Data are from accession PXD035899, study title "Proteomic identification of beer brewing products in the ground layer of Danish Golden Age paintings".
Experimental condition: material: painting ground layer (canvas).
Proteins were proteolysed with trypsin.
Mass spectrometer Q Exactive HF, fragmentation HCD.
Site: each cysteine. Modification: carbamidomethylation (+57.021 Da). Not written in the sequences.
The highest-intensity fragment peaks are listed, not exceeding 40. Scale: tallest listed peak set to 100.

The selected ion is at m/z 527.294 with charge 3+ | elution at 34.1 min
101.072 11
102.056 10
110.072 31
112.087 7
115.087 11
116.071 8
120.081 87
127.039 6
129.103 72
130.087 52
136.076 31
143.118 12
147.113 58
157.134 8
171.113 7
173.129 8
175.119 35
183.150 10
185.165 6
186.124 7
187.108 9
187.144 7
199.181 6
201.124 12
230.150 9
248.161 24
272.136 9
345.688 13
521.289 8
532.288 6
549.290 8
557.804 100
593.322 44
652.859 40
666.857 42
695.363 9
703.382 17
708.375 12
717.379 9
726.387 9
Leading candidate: RDVYRPLVDAFTK
ID confidence: confident, 99%
Molecular formula: C72H114N20O20
Cleavages seen: 6 of 12
Order not shown by the fragments: R1-D2, V3-R5, P6-D9
Fragment annotation: 112.09 imm R-NH3; 116.07 y2-NH3++; 120.08 imm F; 129.10 y1-H2O; 130.09 y1-NH3; 136.08 imm Y; 147.11 y1; 230.15 y2-H2O; 248.16 y2; 272.14 b2; 345.69 b5++; 521.29 precursor-H2O+++; 549.29 b9-NH3++; 557.80 b9++; 593.32 b10++; 666.86 b11++; 703.38 y12-H2O++; 708.38 b12-H2O++; 717.38 b12++